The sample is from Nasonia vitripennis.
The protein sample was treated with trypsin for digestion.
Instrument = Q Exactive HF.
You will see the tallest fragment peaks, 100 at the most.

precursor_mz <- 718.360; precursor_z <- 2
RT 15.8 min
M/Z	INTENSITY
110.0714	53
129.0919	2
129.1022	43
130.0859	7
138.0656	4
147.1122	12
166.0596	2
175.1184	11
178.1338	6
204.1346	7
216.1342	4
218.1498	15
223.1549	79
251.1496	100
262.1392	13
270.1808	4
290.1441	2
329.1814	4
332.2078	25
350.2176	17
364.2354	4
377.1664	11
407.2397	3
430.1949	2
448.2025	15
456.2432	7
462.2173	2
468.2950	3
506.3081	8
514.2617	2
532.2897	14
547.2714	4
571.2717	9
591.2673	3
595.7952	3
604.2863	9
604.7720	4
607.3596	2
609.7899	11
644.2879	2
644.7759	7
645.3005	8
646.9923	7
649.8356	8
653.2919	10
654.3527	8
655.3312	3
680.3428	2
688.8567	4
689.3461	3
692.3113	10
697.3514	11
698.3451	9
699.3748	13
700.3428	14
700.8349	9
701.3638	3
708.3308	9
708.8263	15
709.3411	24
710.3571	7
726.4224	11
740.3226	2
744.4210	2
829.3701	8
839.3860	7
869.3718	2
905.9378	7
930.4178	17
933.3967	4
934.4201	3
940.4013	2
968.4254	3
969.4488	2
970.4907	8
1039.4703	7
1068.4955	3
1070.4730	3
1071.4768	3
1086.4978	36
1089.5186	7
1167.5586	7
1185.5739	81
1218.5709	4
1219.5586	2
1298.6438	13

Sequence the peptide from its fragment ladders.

With a charge of 2+, the precursor at m/z 718.360 amounts to 1434.705 Da as a neutral molecule.

In the y series, reading runs from the C-terminus and begins at water plus a proton (19.018):
y1 147.1122: +128.0944 = K
y2 218.1498: +71.0376 = A
y4 462.2173: +244.0675 = a gap consistent with D + E
y5 591.2673: +129.0500 = E
y6 692.3113: +101.0440 = T
y7 829.3701: +137.0588 = H
y8 930.4178: +101.0477 = T
y10 1086.4978: +156.0800 = a gap consistent with G + V
y11 1185.5739: +99.0761 = V
y12 1298.6438: +113.0699 = L/I
How far from the last y ion to MH+? 137.07 = H

The b series is read from the N-terminus and starts from a proton (1.007):
b2 251.1496: +250.1423 = a gap consistent with H + L/I
b3 350.2176: +99.0680 = V
b4 407.2397: +57.0221 = G
b5 506.3081: +99.0684 = V
b6 607.3596: +101.0515 = T
b7 744.4210: +137.0614 = H
b ion 1089.5186: +345.0976 = residues not identified by this step
b ion 1218.5709: +129.0523 = E
Step from the final b ion to the whole peptide (MH+ - H2O): 199.13 = a gap consistent with A + K

The complement of y 462.2173 lies 115.02 from b 1089.5186: D

Match = HLVGVTHTEDEAK, mass (calc.) = 1434.710 Da. The masses do not tell L from I, so that choice is not read from the ladders.

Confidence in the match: near certain
Peak assignments: 251.15 b2 | 1185.57 y11 | 223.15 a2 | 110.07 H immonium | 129.10 y1-H2O | 1086.50 y10 | 332.21 b3-H2O | 930.42 y8 | 350.22 b3 | 218.15 y2 | 1298.64 y12 | 147.11 y1 | 609.79 b11(2+) | 692.31 y6 | 829.37 y7 | 506.31 b5 | 649.84 y12(2+) | 645.30 b12(2+) | 130.09 y1-NH3 | 1089.52 b10 | 1167.56 y11-H2O | 1218.57 b11 | 270.18 internal LVG | 329.18 y3-H2O | 407.24 b4 | 591.27 y5 | 1068.50 y10-H2O | 462.22 y4 | 607.36 b6 | 744.42 b7